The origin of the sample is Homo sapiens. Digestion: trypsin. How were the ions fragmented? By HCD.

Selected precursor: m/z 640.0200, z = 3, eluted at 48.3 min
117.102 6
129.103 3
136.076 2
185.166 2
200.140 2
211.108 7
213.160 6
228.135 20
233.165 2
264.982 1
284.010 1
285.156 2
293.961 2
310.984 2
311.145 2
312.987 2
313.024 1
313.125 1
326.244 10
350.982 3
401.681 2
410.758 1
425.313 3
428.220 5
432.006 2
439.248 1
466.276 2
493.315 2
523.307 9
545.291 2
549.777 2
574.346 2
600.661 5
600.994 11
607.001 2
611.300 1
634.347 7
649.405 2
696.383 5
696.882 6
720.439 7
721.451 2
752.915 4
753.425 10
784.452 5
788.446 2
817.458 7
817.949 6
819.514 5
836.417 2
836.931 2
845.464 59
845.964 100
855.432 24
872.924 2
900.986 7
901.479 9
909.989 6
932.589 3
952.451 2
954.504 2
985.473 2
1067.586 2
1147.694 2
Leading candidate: VQGGALEDSQLVAGVAFKK isolated at M+1
Assignment confidence: 90%
Formula: C85H141N23O27
Calculated mass: 1916.0367 Da
Share of listed intensity explained: 57%
Measured neutral mass: 1917.038 Da (M+1 peak)
Assignments: 493.315 y4; 649.405 y6; 720.439 y7; 819.514 y8; 932.589 y9; 1147.694 y11; 574.346 y11++; 696.383 y13++; 752.915 y14++; 788.446 y15++; 845.464 y17++; 228.135 b2; 285.156 b3; 985.473 b10; 129.103 y1-H2O; 900.986 y18-NH3++; 211.108 b2-NH3; 200.140 a2; 696.882 y13++ isotope; 845.964 y17++ isotope